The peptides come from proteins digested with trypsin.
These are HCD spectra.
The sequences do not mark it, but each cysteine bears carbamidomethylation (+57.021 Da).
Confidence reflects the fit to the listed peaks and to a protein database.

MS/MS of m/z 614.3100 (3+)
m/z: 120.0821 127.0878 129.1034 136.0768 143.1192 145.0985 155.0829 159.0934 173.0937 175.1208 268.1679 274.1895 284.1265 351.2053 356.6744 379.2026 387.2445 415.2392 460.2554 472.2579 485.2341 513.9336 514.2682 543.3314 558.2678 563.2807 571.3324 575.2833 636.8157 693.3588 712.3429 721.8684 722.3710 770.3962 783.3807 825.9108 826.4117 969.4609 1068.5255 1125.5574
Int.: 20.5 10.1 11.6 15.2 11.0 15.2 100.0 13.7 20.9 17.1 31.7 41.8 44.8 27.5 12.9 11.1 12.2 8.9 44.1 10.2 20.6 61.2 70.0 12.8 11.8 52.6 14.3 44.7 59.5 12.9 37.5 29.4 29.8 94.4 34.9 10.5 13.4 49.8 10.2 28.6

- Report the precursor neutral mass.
  The value is 1839.908 Da, the product of (m/z − 1.00728) and 3.

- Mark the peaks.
  - 175.1208: y1
- 274.1895: y2
- 460.2554: y4
- 575.2833: y5
- 712.3429: y6
- 356.6744: y6^2+
- 783.3807: y7
- 969.4609: y8
- 485.2341: y8^2+
- 1068.5255: y9
- 1125.5574: y10
- 563.2807: y10^2+
- 636.8157: y11^2+
- 693.3588: y12^2+
- 721.8684: y13^2+
- 770.3962: y14^2+
- 513.9336: y14^3+
- 173.0937: b2
- 825.9108: y15-18^2+
- 826.4117: y15-17^2+
- 155.0829: b2-18
- 284.1265: b3-18
- 145.0985: a2
- 268.1679: internal-PGL
- 415.2392: internal-PGLF
- 472.2579: internal-PGLFG
- 571.3324: internal-PGLFGV
- 120.0821: immonium F
- 159.0934: immonium W
- 514.2682: y14^3+ isotope
- 722.3710: y13^2+ isotope

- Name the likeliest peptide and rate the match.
  ATEPGLFGVWAHN[Deamidated]GEVR
Confidence in the match: firm